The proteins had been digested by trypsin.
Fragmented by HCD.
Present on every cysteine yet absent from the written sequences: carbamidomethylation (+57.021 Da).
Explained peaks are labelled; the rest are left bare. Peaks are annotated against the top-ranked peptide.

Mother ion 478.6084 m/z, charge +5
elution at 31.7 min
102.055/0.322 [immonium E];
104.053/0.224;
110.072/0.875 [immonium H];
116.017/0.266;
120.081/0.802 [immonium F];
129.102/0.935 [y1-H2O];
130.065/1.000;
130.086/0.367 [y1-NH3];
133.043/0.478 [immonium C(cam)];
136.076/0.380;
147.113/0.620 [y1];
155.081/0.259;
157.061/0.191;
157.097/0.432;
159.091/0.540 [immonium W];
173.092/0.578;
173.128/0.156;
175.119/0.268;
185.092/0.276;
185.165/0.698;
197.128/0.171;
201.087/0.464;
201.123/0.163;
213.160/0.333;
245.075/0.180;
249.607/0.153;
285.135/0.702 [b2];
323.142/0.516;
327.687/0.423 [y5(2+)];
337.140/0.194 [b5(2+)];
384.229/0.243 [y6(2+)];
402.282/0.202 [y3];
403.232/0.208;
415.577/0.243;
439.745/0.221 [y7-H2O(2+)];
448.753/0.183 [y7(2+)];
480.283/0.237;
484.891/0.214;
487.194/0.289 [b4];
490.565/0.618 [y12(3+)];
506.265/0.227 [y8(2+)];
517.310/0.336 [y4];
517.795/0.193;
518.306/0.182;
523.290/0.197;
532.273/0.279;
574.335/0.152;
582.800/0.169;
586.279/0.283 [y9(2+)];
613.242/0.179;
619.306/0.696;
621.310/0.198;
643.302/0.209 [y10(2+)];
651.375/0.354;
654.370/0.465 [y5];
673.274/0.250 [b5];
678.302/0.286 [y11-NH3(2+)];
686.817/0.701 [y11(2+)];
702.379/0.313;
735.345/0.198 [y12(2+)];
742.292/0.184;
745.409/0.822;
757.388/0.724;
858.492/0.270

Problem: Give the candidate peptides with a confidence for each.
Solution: FHSDWCSPSNCDEIHDRVK
Conf.: very strong